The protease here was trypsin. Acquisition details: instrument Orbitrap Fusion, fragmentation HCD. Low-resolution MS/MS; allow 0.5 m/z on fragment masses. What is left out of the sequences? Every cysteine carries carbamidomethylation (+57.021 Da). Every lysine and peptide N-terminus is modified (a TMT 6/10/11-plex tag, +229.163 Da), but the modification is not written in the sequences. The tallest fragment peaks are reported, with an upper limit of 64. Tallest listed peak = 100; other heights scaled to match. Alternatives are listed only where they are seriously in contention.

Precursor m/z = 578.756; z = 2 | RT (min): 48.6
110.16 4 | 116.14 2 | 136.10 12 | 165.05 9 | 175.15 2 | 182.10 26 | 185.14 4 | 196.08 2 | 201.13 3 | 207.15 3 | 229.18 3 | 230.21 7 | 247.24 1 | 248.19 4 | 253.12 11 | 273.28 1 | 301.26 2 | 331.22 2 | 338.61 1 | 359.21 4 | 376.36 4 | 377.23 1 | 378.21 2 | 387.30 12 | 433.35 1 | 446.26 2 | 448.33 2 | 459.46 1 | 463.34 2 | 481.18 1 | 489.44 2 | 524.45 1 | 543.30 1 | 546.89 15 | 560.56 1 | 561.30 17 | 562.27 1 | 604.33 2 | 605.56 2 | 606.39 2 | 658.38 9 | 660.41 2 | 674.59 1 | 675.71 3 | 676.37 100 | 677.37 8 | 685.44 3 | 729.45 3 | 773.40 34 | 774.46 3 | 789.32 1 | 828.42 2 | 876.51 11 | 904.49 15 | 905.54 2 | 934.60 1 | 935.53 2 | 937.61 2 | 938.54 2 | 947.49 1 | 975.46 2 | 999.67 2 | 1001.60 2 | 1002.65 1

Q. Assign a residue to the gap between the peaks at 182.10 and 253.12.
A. With a residue mass of 71.04, alanine (A) matches the gap of 71.02.

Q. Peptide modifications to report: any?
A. No, none.

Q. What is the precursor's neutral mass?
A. 1155.497 Da; that is (m/z − 1.00728) times 2.

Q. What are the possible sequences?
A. ESDDPMAY (prob. 0.99)

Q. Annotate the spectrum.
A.
y1 +Y 182.10
y2 +A 253.12
b1 +E 359.21
b3 +SD 561.30
b4 +D 676.37
b5 +P 773.40
b6 +M 904.49
b7 +A 975.46
y1-NH3 165.05
b4-H2O 658.38
a6 876.51
immonium Y 136.10
b3 isotope 562.27
b4 isotope 677.37
b5 isotope 774.46
b6 isotope 905.54

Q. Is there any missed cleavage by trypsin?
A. No site was missed.